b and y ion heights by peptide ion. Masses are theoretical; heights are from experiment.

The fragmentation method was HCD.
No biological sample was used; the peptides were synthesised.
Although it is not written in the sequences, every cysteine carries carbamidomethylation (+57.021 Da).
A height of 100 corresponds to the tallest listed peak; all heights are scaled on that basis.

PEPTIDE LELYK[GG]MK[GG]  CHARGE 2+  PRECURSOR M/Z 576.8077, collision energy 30
243.134	100	b2
261.156	33	y1
356.218	22	b3
392.196	53	y2
455.744	7	y5++
519.281	23	b4
634.334	51	y3
761.419	4	b5
797.397	46	y4
892.460	11	b6
910.482	60	y5
1039.524	14	y6

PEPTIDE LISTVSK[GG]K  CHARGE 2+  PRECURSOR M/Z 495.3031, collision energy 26
227.175	22	b2
314.207	3	b3
382.219	3	y6++
389.251	2	y2
438.761	2	y7++
476.283	11	y3
575.351	8	y4
676.399	10	y5
763.431	100	y6
876.515	5	y7

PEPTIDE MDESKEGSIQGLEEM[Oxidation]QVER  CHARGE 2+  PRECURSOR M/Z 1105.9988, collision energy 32
175.119	12	y1
247.075	15	b2
304.162	7	y2
376.117	16	b3
403.230	5	y3
463.149	12	b4
531.289	4	y4
591.244	9	b5
678.324	5	y5
720.287	23	b6
777.308	8	b7
807.367	8	y6
864.340	5	b8
874.928	4	y15++
918.444	7	y16++
936.409	10	y7
977.424	7	b9
982.965	6	y17++
1040.479	1	y18++
1049.493	5	y8
1105.483	6	b10
1106.515	100	y9
1234.573	17	y10
1275.589	2	b12
1347.657	9	y11
1404.631	2	b13
1434.689	6	y12
1491.711	14	y13
1620.753	11	y14

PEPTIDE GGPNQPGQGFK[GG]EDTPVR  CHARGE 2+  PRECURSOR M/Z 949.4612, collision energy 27
175.119	3	y1
212.103	6	b3
326.146	7	b4
371.240	10	y3
454.204	26	b5
472.288	17	y4
551.257	2	b6
587.315	5	y5
608.279	3	b7
716.357	6	y6
722.863	24	y12++
736.337	6	b8
786.892	3	y13++
793.359	2	b9
892.440	28	y15++
920.950	3	y16++
958.495	7	y7
1105.564	5	y8
1162.585	21	y9
1182.565	2	b11
1290.644	4	y10
1311.608	2	b12
1347.665	9	y11
1426.635	5	b13
1444.718	100	y12
1527.682	2	b14
1572.776	2	y13
1686.819	1	y14

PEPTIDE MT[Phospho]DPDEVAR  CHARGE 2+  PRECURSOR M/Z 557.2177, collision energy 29
175.119	5	y1
246.156	4	y2
313.062	4	b2
343.677	34	y6++
345.224	7	y3
401.190	1	y7++
428.089	2	b3
474.267	12	y4
589.294	10	y5
686.347	100	y6
801.374	19	y7

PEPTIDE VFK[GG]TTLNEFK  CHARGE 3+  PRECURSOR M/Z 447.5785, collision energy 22
147.113	11	y1
245.145	9	b3++
247.144	29	b2
294.181	26	y2
325.679	6	y5++
346.192	8	b5++
423.224	14	y3
426.727	6	y7++
489.282	7	b3
537.267	100	y4
547.796	100	y8++
590.330	5	b4
621.330	77	y9++
650.351	63	y5
691.377	19	b5
751.398	31	y6
852.446	27	y7